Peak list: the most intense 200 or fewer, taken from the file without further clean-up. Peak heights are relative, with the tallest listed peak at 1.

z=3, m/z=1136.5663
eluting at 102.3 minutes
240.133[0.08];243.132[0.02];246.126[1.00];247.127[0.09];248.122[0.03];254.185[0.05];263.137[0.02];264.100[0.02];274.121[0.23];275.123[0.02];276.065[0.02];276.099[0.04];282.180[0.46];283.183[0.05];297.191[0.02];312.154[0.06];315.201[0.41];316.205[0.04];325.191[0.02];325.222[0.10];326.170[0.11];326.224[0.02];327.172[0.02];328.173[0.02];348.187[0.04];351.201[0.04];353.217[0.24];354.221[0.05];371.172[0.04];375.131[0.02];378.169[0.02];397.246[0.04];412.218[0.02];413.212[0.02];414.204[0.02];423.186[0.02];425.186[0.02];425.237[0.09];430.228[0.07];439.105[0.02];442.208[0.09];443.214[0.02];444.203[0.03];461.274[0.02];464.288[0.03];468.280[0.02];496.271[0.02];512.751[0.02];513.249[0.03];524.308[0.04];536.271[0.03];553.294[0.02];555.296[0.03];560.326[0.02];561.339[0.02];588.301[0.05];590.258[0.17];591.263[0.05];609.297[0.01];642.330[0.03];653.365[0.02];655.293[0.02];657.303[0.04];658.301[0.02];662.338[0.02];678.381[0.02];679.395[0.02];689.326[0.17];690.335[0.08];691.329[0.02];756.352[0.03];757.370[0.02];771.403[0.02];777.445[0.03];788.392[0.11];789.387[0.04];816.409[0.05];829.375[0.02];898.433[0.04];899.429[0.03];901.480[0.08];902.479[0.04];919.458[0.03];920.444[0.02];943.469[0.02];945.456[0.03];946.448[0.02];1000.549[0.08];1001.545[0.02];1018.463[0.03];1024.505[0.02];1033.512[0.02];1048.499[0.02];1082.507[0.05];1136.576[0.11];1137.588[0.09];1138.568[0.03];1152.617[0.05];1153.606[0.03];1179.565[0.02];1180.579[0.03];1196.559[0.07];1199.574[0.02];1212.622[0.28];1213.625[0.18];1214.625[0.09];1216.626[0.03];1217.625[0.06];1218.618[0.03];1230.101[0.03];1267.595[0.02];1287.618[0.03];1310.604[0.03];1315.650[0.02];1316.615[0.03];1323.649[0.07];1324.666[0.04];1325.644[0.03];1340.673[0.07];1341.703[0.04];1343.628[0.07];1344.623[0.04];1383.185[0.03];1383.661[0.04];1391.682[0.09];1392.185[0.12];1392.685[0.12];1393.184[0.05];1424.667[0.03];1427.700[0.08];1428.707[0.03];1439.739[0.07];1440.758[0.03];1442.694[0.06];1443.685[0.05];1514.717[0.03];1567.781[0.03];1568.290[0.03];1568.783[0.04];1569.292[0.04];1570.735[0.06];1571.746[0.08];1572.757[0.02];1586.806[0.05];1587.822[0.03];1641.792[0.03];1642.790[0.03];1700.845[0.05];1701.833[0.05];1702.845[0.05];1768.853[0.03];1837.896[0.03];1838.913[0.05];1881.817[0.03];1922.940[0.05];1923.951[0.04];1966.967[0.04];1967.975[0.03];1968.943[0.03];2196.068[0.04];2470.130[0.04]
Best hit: C(+57.02)IPAIAPLDVYLDEHNFVQPDVLVVC(+57.02)DPAK
Estimated confidence: very strong, 99%
PTMs: carbamidomethylation on C1 and carbamidomethylation on C26
Error: -5.0 ppm
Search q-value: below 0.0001
Neutral mass: 3406.677 Da
Fragment ions: a2 (246.126); a2+i (247.127); int. VY (263.137); b2 (274.121); b2+i (275.123); int. C(+57.02)D (276.065); int. IPA (282.180); int. IPA+i (283.183); y3-H2O (297.191); int. PDV (312.154); y3 (315.201); y3+i (316.205); int. PLD (326.170); int. PLD+i (327.172); int. PAIA (353.217); int. PAIA+i (354.221); b3 (371.172); int. VC(+57.02)D (375.131); y4-H2O (412.218); int. PLDV (425.237); y4 (430.228); b4 (442.208); b4+i (443.214); int. PDVLV (524.308); b5 (555.296); int. PLDVY (588.301); y5 (590.258); y5+i (591.263); y12-NH3²⁺ (662.338); y6 (689.326); y6+i (690.335); y7 (788.392); y8 (901.480); y8+i (902.479); y16²⁺ (919.458); y9 (1000.549); y9+i (1001.545); b20-NH3²⁺ (1138.568); y20²⁺ (1179.565); y11 (1212.622); y11+i (1213.625); y11+2i (1214.625); y12-NH3 (1323.649); y12 (1340.673); y24-NH3²⁺ (1383.185); y24²⁺ (1391.682); y24²⁺+i (1392.185); y24²⁺+2i (1392.685); y24²⁺+3i (1393.184); y13 (1439.739); y28²⁺ (1567.781); y28²⁺+i (1568.290); y28²⁺+2i (1568.783); y28²⁺+3i (1569.292); y14 (1586.806); y14+i (1587.822); y15 (1700.845); y16 (1837.896); y16+i (1838.913); y17 (1966.967); y17+i (1967.975); b17 (1968.943); b19 (2196.068)

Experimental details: organism=Nitrospira moscoviensis. Conditions of this sample: run type: fraction series; strain: M-1; genome: NZ_CP011801.1; material: cells; medium: NOB mineral salts medium with nitrite; setting: membrane bioreactor, steady state; extract: soluble protein fraction, high pH reversed-phase fractionated; fraction: high pH fraction 6. Digestion was done with trypsin. Instrument of acquisition: Q Exactive.